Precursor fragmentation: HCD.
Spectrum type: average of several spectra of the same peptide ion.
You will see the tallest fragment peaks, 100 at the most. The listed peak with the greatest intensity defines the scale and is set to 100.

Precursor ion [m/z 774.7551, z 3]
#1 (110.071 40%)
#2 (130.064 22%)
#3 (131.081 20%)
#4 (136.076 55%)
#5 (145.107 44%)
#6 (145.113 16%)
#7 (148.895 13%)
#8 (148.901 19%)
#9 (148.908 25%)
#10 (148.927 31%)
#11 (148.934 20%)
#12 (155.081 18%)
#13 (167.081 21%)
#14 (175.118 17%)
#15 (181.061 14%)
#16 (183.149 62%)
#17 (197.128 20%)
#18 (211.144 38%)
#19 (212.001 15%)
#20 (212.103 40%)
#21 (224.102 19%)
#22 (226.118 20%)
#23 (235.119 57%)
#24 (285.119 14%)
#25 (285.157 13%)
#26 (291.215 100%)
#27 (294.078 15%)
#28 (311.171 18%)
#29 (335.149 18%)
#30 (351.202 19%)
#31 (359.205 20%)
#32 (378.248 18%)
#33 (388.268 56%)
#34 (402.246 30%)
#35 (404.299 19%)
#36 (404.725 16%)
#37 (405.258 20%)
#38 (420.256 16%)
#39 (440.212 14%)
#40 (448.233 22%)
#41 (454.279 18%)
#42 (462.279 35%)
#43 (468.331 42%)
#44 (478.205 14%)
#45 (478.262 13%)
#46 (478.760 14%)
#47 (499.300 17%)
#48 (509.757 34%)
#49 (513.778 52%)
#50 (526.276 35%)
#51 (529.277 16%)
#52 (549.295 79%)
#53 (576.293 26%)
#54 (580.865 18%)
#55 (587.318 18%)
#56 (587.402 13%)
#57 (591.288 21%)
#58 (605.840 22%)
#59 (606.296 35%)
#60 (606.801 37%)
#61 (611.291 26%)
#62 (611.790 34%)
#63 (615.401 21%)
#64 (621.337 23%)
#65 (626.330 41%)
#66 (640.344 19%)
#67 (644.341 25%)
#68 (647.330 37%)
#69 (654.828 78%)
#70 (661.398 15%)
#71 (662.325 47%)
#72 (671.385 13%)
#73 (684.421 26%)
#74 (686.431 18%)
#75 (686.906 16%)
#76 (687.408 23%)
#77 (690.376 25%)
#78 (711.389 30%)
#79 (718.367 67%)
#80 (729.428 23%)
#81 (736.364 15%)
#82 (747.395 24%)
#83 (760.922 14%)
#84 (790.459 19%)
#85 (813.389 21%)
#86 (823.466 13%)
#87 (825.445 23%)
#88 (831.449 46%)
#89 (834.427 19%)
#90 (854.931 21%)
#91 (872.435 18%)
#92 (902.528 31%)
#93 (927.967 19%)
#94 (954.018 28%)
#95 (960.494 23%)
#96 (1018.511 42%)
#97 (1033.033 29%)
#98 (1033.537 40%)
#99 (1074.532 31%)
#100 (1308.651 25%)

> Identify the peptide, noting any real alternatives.
(itraq4)-IPIFSAAGLPHNEIAAQIC(cam)R
Match confidence: 99%

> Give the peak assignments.
| m/z | ion |
|---|---|
| 175.118 | y1 |
| 335.149 | y2 |
| 448.233 | y3 |
| 576.293 | y4 |
| 647.330 | y5 |
| 718.367 | y6 |
| 831.449 | y7 |
| 960.494 | y8 |
| 1074.532 | y9 |
| 606.296 | y10(2+) |
| 1308.651 | y11 |
| 654.828 | y11(2+) |
| 927.967 | y17(2+) |
| 1033.033 | y19(2+) |
| 468.331 | b3 |
| 615.401 | b4 |
| 684.421 | b5-18 |
| 587.402 | a4 |
| 478.205 | internal PHNE |
| 587.318 | internal PIFSAA |
| 591.288 | internal PHNEI |
| 662.325 | internal PHNEIA |
| 110.071 | imm. H |
| 145.107 | whole tag |
| 606.801 | y10(2+) iso1 |
| 1033.537 | y19(2+) iso1 |

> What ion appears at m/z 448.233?
The peak at m/z 448.233 is the ion y3, which here means the last 3 residues (ICR), charge 1+.

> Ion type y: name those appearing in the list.
y1, y2, y3, y4, y5, y6, y7, y8, y9, y10, y11, y17 and y19.

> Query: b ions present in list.
b3 and b4.